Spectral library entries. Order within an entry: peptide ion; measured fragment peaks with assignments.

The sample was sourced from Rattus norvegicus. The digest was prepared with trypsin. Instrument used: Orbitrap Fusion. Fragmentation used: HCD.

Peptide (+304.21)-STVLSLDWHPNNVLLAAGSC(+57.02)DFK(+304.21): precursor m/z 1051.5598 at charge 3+
159.092 4478 <imm(W)>, 173.502 646, 212.103 1570 <int(PN)>, 230.170 1692, 232.177 510, 233.180 1429
235.119 697 <int(HP)>, 296.151 510 <int(WH-CO)>, 298.151 654, 305.214 1869 <cleaved tag>, 307.119 505, 316.150 800 <int(SLD)>
324.145 1263 <int(WH)>, 326.146 4556 <int(PNN)>, 331.151 511, 388.288 673, 392.246 1794 <b1>, 396.743 440
397.219 1761, 408.188 847, 425.214 3782 <int(PNNV)>, 451.320 4114 <y1>, 475.283 487 <b2-H2O>, 493.294 2122 <b2>
510.303 627, 521.272 781, 538.298 1350 <int(PNNVL)>, 564.367 971 <a3>, 574.351 516 <b3-H2O>, 592.362 4424 <b3>
598.388 4756 <y2>, 634.356 453, 638.347 642, 651.382 551 <int(PNNVLL)>, 658.370 761, 672.367 1324 <b9^2>
705.446 3984 <b4>, 713.415 1123 <y3>, 774.468 886 <b5-H2O>, 792.478 2189 <b5>, 820.939 530, 821.440 581
834.936 1875 <b12^2>, 870.473 745, 870.974 933, 873.446 850 <y4>, 884.470 1749 <b13^2>, 887.552 775 <b6-H2O>
905.562 847 <b6>, 941.012 1155 <b14^2>, 941.514 1459 <b14^2 iso1>, 960.477 1078 <y5>, 998.057 657, 1017.498 2710 <y6>
1020.589 10000 <b7>, 1033.574 470, 1088.535 2463 <y7>, 1159.572 2378 <y8>, 1178.673 1271 <a8>, 1206.668 2507 <b8>
1272.656 1416 <y9>, 1315.730 523 <a9>, 1343.727 1300 <b9>, 1385.740 908 <y10>
Assignment confidence: 99%